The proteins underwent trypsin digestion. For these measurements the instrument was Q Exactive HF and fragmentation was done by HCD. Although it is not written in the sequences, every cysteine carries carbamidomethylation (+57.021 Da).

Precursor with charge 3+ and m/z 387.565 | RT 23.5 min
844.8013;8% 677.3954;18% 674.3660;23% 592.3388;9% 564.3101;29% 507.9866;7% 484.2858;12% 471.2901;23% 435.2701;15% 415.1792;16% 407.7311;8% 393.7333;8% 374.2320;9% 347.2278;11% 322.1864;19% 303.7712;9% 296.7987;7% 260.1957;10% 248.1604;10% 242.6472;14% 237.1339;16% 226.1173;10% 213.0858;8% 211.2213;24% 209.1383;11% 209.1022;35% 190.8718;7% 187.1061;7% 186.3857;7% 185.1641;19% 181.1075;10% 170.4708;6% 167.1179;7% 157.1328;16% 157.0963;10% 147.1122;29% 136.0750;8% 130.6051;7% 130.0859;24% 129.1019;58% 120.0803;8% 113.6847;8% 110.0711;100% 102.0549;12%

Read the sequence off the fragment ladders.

Precursor m/z 387.565 at 3+ works out to 1159.673 Da neutral mass.

y series (read from the C-terminus; start 19.018, water plus a proton):
y1 147.1122: +128.0944 = K
y2 248.1604: +101.0482 = T
y3 347.2278: +99.0674 = V
y4 484.2858: +137.0580 = H
Intact peptide (MH+) less the final y ion: 676.39 = residues not identified by this step

b ladder from the N-terminus, baseline proton = 1.007:
b2 209.1022: +208.0949 = a gap that may be A + H (this step gives no order)
b3 322.1864: +113.0842 = L/I
b4 435.2701: +113.0837 = L/I
b5 564.3101: +129.0400 = E
b6 677.3954: +113.0853 = L/I

Putting the steps together: <208.0949>LLELHVTK. This is not a full sequence. Mass does not tell L from I, so L stands for either.

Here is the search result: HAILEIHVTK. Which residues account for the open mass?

The gap of 208.0949 is HA, calculated 208.096.
Its calculated mass is 1159.671 Da, and the precursor gives 1159.673.

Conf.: 0.99
Peak labels: y1+ at 147.1122, y2+ at 248.1604, y3+ at 347.2278, y4+ at 484.2858, y4++ at 242.6472, b2+ at 209.1022, b3+ at 322.1864, b4+ at 435.2701, b5+ at 564.3101, b6+ at 677.3954, b7++ at 407.7311, y1-H2O+ at 129.1019, y1-NH3+ at 130.0859, a2+ at 181.1075, int. HV-CO at 209.1383, int. HV at 237.1339, immonium E at 102.0549, immonium H at 110.0711